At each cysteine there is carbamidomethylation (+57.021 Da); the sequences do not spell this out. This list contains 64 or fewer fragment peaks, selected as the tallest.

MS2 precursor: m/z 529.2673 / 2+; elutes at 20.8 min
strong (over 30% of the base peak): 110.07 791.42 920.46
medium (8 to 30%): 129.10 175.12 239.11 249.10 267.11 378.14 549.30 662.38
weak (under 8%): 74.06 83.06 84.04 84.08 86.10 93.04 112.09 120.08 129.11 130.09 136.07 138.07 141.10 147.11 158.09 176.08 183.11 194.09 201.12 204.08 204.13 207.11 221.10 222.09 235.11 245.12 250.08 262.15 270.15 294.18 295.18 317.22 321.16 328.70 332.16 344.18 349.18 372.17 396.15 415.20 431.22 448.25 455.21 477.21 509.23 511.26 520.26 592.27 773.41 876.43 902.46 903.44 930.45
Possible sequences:
1. HEELTVSSR	near certain, 99%
Modifications: none
Elemental formula: C43H72N14O17
Precursor mass error: +0.1 ppm
Intensity explained: 80%
Bonds covered: 8 of 8
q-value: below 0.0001
Species: Mytilus edulis
Precursor neutral mass: 1056.520 Da
Interpreted peaks: immonium T = 74.06 | immonium E-H2O = 84.04 | immonium L/I = 86.10 | immonium H = 110.07 | immonium R-NH3 = 112.09 | y1-NH3 = 158.09 | y1 = 175.12 | int(TV-H2O) = 183.11 | int(TV) = 201.12 | a2 = 239.11 | y2-NH3 = 245.12 | b2-H2O = 249.10 | y2 = 262.15 | b2 = 267.11 | y3-NH3 = 332.16 | int(ELT) = 344.18 | y3 = 349.18 | int(EEL) = 372.17 | b3-H2O = 378.14 | b3 = 396.15 | y4-NH3 = 431.22 | y4 = 448.25 | b4 = 509.23 | prec-H2O++ = 520.26 | y5 = 549.30 | b5-H2O = 592.27 | y6 = 662.38 | y7-H2O = 773.41 | y7 = 791.42 | y8-H2O = 902.46 | y8-NH3 = 903.44 | y8 = 920.46

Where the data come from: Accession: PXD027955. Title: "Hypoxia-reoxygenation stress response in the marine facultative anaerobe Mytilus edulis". Organism of origin: Mytilus edulis. Digestive gland mitochondria; Pro-Q Diamond phosphoprotein enrichment; short SDS-PAGE, in-gel reduction, alkylation, trypsin digestion, StageTip cleanup; nano-LC reversed phase ESI-MS/MS on Q Exactive Plus, label-free. Experimental condition: material: digestive gland mitochondria; extract: phosphoprotein enrichment; treatment: hypoxia-reoxygenation (10 min anoxia, 15 min reoxygenation). For digestion, trypsin was used.